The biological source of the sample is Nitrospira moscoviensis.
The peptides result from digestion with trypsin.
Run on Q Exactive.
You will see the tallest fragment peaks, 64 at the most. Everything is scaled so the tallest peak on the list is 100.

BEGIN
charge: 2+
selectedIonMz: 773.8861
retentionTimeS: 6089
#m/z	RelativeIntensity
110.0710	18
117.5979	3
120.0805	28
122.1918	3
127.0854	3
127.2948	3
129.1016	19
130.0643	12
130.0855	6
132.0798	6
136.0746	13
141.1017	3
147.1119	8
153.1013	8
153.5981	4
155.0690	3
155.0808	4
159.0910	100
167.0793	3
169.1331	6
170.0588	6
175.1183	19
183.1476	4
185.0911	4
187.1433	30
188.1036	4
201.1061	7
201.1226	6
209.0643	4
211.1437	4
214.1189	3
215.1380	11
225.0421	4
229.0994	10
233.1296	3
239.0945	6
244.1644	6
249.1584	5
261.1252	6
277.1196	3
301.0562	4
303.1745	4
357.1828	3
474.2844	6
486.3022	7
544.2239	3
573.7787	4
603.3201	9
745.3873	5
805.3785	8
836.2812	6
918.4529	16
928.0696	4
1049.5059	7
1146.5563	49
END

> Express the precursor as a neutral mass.
Evaluating 2 × (m/z − 1.00728) gives 1545.758 Da.

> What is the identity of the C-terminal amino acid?
Arginine (R)

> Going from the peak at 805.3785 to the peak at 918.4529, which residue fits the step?
Spacing 113.0744 -> leucine or isoleucine (L/I), residue mass 113.0841.

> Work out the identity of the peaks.
y1 (175.12) | y3 (474.28) | y4 (603.32) | y6 (805.38) | y7 (918.45) | y8 (1049.51) | y9 (1146.56) | y9^2+ (573.78) | b2 (215.14) | a2 (187.14) | int. PM-CO (201.11) | int. LS (201.12) | int. PM (229.10) | W immonium (159.09)

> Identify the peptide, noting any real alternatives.
TLWPMLSDEWLR
Posterior probability: 0.99
Runners-up: none found

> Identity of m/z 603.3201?
The peak at m/z 603.3201 is y4: the last 4 residues (EWLR), charge 1+.

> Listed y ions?
y1, y3, y4, y6, y7, y8 and y9.